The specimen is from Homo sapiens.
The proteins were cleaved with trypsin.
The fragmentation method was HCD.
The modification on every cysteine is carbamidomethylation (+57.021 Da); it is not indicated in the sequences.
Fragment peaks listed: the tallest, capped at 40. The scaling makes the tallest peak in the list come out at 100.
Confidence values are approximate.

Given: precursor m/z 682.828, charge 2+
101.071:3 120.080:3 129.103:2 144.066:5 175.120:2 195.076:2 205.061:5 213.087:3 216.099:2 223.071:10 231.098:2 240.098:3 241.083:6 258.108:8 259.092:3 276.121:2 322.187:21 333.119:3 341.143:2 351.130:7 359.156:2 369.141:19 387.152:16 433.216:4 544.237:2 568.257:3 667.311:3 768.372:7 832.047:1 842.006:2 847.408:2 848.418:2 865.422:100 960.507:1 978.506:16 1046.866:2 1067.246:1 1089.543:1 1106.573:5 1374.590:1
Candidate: [Acetyl]-ESQLPTVMDFR (99%)
Modified residues: acetylation on the N-terminus
Theoretical neutral mass: 1363.6442 Da
Intensity explained: 79%
Neutral mass: 1363.641 Da
Ion assignments: 865.42 [y7]; 322.19 [y2]; 369.14 [b3-H2O]; 387.15 [b3]; 978.51 [y8]; 768.37 [y6]; 241.08 [b2-H2O]; 1106.57 [y9]; 144.07 [a1]; 433.22 [y7 2+]; 259.09 [b2]; 120.08 [imm F]; 568.26 [y4]; 101.07 [imm Q]; 848.42 [y7-H2O M+1]; 359.16 [a3]; 847.41 [y7-H2O]; 216.10 [int(SQ)]; 175.12 [y1]; 231.10 [a2]; 1089.54 [y9-NH3]; 960.51 [y8-H2O]